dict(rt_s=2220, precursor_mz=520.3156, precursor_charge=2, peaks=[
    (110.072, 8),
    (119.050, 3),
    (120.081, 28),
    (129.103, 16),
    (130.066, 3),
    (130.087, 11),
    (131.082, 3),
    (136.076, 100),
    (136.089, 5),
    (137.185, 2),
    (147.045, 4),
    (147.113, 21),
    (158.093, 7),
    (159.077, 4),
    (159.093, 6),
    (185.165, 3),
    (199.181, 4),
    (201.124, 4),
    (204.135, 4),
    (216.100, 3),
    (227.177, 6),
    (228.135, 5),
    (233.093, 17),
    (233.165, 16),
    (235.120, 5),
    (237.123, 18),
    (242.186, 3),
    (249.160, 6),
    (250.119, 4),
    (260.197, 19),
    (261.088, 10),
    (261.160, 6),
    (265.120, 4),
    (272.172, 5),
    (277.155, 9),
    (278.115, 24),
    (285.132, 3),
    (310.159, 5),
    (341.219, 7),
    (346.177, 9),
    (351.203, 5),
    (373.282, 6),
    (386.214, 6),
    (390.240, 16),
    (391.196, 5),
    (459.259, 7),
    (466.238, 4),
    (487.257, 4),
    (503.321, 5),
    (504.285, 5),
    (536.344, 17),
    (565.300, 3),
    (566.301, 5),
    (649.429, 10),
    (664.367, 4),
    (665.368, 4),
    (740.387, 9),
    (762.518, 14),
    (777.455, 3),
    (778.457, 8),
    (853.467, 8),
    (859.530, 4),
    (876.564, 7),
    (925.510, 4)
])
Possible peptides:
* YNLLYIIK [low, 50%]
* YNIIYLLK [low, 50%]
Measured neutral mass: 1038.617 Da
Fragment ions (first sequence): 129.103: y1-H2O, 130.087: y1-NH3, 136.076: imm(Y), 147.113: y1, 199.181: int(LL-CO), 227.177: int(LL), 228.135: int(NL), 242.186: y2-H2O, 249.160: int(LY-CO), 250.119: a2, 260.197: y2, 261.088: b2-NH3, 277.155: int(LY), 278.115: b2, 341.219: int(NLL), 373.282: y3, 390.240: int(LLY), 391.196: b3, 487.257: b4-NH3, 503.321: int(LLYI), 504.285: b4, 536.344: y4, 649.429: y5, 762.518: y6, 859.530: y7-NH3, 876.564: y7

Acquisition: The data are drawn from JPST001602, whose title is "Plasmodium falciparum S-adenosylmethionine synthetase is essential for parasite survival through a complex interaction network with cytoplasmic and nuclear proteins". The study characterises S-adenosylmethionine synthetase (PfSAMS) of Plasmodium falciparum with a conditional knockdown and proximity-dependent biotin identification (BioID). Parasite lines expressing PfSAMS fused to GFP-BirA were biotin-labelled, and biotinylated proteins from schizonts or gametocytes were enriched on streptavidin and compared with controls to define the PfSAMS interaction network. Sample details: organism: Plasmodium falciparum; strain: NF54; extract: streptavidin pull-down of biotinylated proteins; method: nanoLC-MS/MS Orbitrap Exploris 480 DDA positive mode. Cleavage enzyme: trypsin. The peptide ions were fragmented by HCD.